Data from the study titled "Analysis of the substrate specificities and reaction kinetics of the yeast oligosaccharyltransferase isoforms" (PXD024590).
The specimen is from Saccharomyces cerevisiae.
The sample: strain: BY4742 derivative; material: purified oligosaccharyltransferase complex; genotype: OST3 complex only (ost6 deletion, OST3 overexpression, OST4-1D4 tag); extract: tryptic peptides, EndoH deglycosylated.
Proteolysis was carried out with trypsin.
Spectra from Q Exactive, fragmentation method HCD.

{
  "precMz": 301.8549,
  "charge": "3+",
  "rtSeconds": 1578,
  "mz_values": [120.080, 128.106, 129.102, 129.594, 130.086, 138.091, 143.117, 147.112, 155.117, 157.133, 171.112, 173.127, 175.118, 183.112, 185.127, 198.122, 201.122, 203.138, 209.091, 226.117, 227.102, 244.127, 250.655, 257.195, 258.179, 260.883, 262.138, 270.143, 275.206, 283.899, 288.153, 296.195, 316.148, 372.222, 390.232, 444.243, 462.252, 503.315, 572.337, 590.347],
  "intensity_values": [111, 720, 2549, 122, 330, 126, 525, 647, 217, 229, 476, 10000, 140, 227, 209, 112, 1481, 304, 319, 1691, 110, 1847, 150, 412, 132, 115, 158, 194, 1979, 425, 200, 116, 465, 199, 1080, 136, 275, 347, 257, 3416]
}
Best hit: LSISIDKK (confidence 99%)
Monoisotopic mass: 902.5437 Da
Matched intensity: 80%
Bond coverage: 6 of 7
Protein match: Nucleoporin NUP116/NSP116 (NUP116, Q02630)
Location: 815-822
Precursor neutral mass: 902.543 Da
Residues the ladder does not order: L1-S2
Identified fragments:
147.11 y1 +K
275.21 y2 +K
390.23 y3 +D
503.32 y4 +I
590.35 y5 +S
201.12 b2 +LS
129.10 y1-H2O
130.09 y1-NH3
257.20 y2-H2O
258.18 y2-NH3
129.59 y2-NH3++
372.22 y3-H2O
572.34 y5-H2O
183.11 b2-H2O
296.20 b3-H2O
173.13 a2
244.13 internal DK
270.14 internal SIS-H2O
288.15 internal SIS
316.15 internal SID
444.24 internal SIDK